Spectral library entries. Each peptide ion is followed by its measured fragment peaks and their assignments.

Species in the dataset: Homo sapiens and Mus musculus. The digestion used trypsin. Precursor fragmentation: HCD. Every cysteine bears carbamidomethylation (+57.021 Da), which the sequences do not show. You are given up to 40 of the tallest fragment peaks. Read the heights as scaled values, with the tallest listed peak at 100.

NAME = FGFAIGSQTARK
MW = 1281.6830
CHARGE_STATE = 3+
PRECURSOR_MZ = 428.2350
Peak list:
110.071:7
120.081:100 Imm-F
129.102:10 y_1-H2O
130.086:2 y_1-NH3
136.076:10
147.113:4 y_1
156.077:9
157.133:10 int. AI-CO
175.119:5
177.102:13 a_2
185.129:2 int. AI
187.144:3
191.118:3 int. FA-CO
205.097:16 b_2
219.112:5 int. FA
244.164:2
270.192:4
276.134:11 int. GFA
288.203:4
352.164:2 b_3
374.205:6 y_7++
384.271:2
387.272:2
430.751:8 y_8++
466.269:6 y_9++
475.300:5 y_4
482.228:4
484.324:6
539.804:2 y_10++
549.767:2
563.760:3
568.312:5 y_11++
603.357:3 y_5
619.315:3
690.389:6 y_6
729.397:2 y_7-H2O
730.389:3 y_7-NH3
747.410:32 y_7
860.494:8 y_8
931.530:5 y_9
END
Confidence: very high

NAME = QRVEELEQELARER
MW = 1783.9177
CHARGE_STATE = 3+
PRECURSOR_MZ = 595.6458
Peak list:
110.071:9
112.086:7 Imm-R-NH3
120.081:16
129.102:13
136.075:8
147.113:9
160.079:8
171.149:8
175.119:33 y_1
199.144:7
205.100:8
215.084:9
322.695:16 y_5++
443.236:7 y_3-NH3
451.246:27 y_7++
514.272:13 y_4-NH3
572.309:15 y_9++
583.966:17
589.643:65 precursor-H2O+++
589.974:100 precursor-NH3+++
627.360:9 y_5-NH3
636.829:13 y_10++
642.320:21 b_5
701.354:13 y_11++
729.356:14
730.368:11
750.885:26 y_12++
755.408:14 b_6
756.400:14 y_6-NH3
791.911:9
792.424:10
792.951:11
805.909:17 b_13++
814.913:14
858.400:23
884.450:32 b_7
957.465:18
1007.486:7
1058.515:11
1141.547:8 b_9
END
Confidence: very high

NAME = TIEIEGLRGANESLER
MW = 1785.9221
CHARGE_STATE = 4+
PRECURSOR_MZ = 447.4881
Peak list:
110.071:11
120.080:11
129.102:7
136.075:11
143.118:11
147.112:7
173.128:6
175.119:32 y_1
187.144:100 a_2
197.128:19 b_2-H2O
215.139:49 b_2
225.123:6 int. IE-H2O
243.134:10 int. IE
286.149:5 y_2-H2O
304.161:31 y_2
322.187:5
344.181:15 b_3
417.246:39 y_3
435.270:8
485.728:8
504.277:26 y_4
505.270:11
540.783:13
569.316:5
592.306:7
592.807:9 y_11-NH3++
594.270:5
601.321:13 y_11++
648.319:6
656.834:9 y_12-H2O++
657.331:12 y_12-NH3++
665.840:14 y_12++
678.358:9
698.357:10
781.365:9
811.439:6
827.414:5
912.485:5
940.483:15
1069.522:6
END
Confidence: very high